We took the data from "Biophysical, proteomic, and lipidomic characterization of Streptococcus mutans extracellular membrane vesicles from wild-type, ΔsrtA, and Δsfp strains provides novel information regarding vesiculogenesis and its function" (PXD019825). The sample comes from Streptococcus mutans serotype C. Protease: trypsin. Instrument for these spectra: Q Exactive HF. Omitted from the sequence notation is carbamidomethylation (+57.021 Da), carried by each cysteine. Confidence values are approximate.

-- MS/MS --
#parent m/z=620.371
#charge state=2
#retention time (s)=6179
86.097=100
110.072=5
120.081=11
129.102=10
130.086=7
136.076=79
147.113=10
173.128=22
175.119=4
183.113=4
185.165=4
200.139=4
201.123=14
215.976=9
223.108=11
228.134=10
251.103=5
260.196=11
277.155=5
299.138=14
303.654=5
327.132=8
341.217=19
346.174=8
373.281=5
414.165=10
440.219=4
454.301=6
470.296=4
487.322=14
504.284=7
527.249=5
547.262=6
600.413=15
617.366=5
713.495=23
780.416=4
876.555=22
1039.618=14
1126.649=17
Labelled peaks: y1+ = 147.113, y2+ = 260.196, y3+ = 373.281, y4+ = 487.322, y5+ = 600.413, y6+ = 713.495, y7+ = 876.555, y8+ = 1039.618, y9+ = 1126.649, b2+ = 201.123, b4+ = 527.249, y1-H2O+ = 129.102, y1-NH3+ = 130.086, y4-NH3+ = 470.296, b2-H2O+ = 183.113, b3-H2O+ = 346.174, a2+ = 173.128, int(LN-CO) = 200.139, int(SY-CO) = 223.108, int(LN) = 228.134, int(SY) = 251.103, int(YL) = 277.155, int(YY-CO) = 299.138, int(YY) = 327.132, int(LLN) = 341.217, int(SYY) = 414.165, int(YYL) = 440.219, int(LLNI) = 454.301, int(YLLN) = 504.284, imm L/I = 86.097, imm Y = 136.076
Best match: ISYYLLNILK
Estimated confidence: 99%
Other contenders: n/a
Calculated mass: 1238.7275 Da | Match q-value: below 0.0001 | Protein match: Trk system potassium uptake protein TrkA (trkA, A0AAX1K2F9) | Residues whose order the peaks leave open: none